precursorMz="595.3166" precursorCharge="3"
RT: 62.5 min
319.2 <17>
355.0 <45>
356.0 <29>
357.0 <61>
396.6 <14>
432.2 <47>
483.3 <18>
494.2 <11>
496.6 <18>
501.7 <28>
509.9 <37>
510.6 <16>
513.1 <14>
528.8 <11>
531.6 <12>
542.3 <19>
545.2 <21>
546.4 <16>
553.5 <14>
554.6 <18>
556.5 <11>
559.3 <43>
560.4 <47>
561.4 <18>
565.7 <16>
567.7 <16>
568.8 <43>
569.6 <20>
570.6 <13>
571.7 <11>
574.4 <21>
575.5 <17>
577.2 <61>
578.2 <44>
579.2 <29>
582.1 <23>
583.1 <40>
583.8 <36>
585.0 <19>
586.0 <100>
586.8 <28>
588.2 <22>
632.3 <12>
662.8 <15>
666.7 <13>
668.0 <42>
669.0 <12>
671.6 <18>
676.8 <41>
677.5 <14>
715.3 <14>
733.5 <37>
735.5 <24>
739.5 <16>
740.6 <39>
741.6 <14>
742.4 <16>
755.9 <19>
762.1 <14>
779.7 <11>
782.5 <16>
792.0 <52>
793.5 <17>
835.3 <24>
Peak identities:
- y3, 319.2
- y4, 432.2
- y5, 545.2
- y6, 632.3
- y9 2+, 501.7
- y10 2+, 565.7
- y13 2+, 715.3
- b3, 355.0
- b9 2+, 496.6
- b10 2+, 577.2
- b12 2+, 676.8
- b13 2+, 733.5
Hits:
* LLQSPDQPIC[Carbamidomethyl]SIIGSR (prob. 99%)
Elemental formula: C76H130N22O25S
Monoisotopic mass: 1782.9298 Da
Mass error: -1.0 ppm
Matched intensity: 22%
Backbone bonds with an ion: 8 of 15
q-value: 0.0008
Measured neutral mass: 1782.928 Da
Order taken from the database: L1-Q3, S4-D6, P8-I9, G14-R16

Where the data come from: Enzymatic digestion was performed using trypsin. Fragment ions were generated by CID. Fragment m/z values are accurate only to about 0.5.